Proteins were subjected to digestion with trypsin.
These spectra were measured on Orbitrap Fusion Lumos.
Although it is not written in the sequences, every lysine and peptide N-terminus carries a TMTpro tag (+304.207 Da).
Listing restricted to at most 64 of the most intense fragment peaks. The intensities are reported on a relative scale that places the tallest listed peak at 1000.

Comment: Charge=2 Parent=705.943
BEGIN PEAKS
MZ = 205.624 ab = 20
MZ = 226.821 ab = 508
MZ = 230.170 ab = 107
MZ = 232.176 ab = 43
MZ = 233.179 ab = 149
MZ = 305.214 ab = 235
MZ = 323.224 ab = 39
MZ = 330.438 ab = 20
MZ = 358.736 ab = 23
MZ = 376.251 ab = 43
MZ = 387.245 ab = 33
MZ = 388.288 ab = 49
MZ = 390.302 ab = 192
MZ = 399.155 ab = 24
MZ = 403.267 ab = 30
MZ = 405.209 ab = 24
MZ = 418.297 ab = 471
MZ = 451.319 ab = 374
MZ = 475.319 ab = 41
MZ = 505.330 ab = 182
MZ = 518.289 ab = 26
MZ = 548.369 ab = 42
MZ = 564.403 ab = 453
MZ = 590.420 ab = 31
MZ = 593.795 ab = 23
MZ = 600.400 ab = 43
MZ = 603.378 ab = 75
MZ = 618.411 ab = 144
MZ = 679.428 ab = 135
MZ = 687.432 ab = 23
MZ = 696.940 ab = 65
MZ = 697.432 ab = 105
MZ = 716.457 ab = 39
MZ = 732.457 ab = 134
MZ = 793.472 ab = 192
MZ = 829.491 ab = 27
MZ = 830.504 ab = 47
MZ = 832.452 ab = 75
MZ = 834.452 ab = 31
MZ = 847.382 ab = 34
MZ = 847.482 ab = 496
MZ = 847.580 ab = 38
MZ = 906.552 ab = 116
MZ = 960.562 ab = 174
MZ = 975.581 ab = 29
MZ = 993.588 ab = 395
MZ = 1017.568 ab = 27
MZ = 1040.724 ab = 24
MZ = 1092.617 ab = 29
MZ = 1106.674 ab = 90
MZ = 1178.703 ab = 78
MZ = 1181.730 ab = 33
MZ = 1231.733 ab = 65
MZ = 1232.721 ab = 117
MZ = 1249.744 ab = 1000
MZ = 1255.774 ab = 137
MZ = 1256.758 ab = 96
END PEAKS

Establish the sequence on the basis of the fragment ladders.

The neutral mass of the precursor (m/z 705.943, 2+) is 1409.871 Da.

y fragments, read from the C-terminus, starting with one water and one proton (19.018):
y1 451.319: +432.301 = K(+304.21)
y2 564.403: +113.084 = L/I
y3 679.428: +115.025 = D
y4 793.472: +114.044 = N
y5 906.552: +113.080 = L/I
y6 993.588: +87.036 = S
From the end of the y ladder to the whole peptide (MH+): 417.29 = L/I with the terminal +304.21

b fragments, read from the N-terminus, starting with one proton (1.007):
b1 418.297: +417.290 = L/I with the terminal +304.21
b2 505.330: +87.033 = S
b3 618.411: +113.081 = L/I
b4 732.457: +114.046 = N
b5 847.482: +115.025 = D
b6 960.562: +113.080 = L/I
Gap from the last b ion to MH+ - H2O: 432.31 = K(+304.21)

This spectrum was matched to ISLNDLK, which has a computed mass of 1409.874 Da. Caveat: nothing in these steps tells L from I.

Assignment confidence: probable
Alternative assignments: LSLNDLK (outside chance)
Annotated peaks for the first candidate:
| m/z | ion |
|---|---|
| 451.319 | y1 |
| 564.403 | y2 |
| 679.428 | y3 |
| 793.472 | y4 |
| 906.552 | y5 |
| 993.588 | y6 |
| 418.297 | b1 |
| 505.330 | b2 |
| 618.411 | b3 |
| 732.457 | b4 |
| 847.482 | b5 |
| 960.562 | b6 |
| 975.581 | y6-H2O |
| 600.400 | b3-H2O |
| 390.302 | a1 |
| 590.420 | a3 |
| 696.940 | parent-H2O^2+ |
| 697.432 | parent-NH3^2+ |
| 305.214 | intact tag |